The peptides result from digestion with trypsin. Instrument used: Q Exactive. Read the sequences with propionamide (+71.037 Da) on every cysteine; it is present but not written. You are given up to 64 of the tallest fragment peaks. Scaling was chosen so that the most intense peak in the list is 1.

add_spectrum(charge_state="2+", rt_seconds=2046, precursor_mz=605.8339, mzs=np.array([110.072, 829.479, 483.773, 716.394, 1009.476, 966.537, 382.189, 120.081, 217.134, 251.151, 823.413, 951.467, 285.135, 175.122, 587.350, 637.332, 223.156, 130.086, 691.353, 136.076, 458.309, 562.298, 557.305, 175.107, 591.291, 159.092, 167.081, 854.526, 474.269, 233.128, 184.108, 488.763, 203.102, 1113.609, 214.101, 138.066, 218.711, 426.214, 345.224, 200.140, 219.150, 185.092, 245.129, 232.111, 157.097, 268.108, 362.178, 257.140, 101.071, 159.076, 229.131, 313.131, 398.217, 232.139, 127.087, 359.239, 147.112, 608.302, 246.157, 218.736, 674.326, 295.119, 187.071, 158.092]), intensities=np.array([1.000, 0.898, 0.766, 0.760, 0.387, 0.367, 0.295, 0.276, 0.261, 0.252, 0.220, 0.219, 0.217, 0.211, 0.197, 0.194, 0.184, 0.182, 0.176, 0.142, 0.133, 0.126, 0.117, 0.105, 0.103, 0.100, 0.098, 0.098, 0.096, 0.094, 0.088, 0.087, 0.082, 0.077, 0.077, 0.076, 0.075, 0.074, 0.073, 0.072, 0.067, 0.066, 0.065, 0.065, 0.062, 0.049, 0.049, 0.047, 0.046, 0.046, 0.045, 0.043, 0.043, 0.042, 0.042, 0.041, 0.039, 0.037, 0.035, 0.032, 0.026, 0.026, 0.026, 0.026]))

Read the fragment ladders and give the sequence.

The precursor, m/z 605.8339 with charge state 2+, has neutral mass 1209.653 Da.

y ions: C-terminus first, starting mass water plus a proton (19.018):
y1 175.122: +156.104 = R
y2 246.157: +71.035 = A
y3 359.239: +113.082 = L/I
y4 458.309: +99.070 = V
y5 587.350: +129.041 = E
y6 716.394: +129.044 = E
y7 829.479: +113.085 = L/I
y8 966.537: +137.058 = H
y9 1113.609: +147.072 = F
What is left from the last y ion to MH+: 97.05 = P

b ladder, starting at 1.007 for a proton, read from the N-terminus:
b2 245.129: +244.122 = a gap (could be F + P, or L/I + M, in either order)
b3 382.189: +137.060 = H

The peptide assignment is PFHLEEVIAR, for which the calculated mass is 1209.651 Da. The masses do not tell L from I, so that choice is not read from the ladders.

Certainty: very high, 99%
Ions assigned:
m/z 175.12: y1
m/z 246.16: y2
m/z 359.24: y3
m/z 458.31: y4
m/z 587.35: y5
m/z 716.39: y6
m/z 829.48: y7
m/z 966.54: y8
m/z 483.77: y8(2+)
m/z 1113.61: y9
m/z 557.31: y9(2+)
m/z 245.13: b2
m/z 382.19: b3
m/z 158.09: y1-17
m/z 229.13: y2-17
m/z 217.13: a2
m/z 223.16: internal HL-28
m/z 251.15: internal HL
m/z 257.14: internal FH-28
m/z 285.14: internal FH
m/z 398.22: internal FHL
m/z 110.07: immonium H
m/z 120.08: immonium F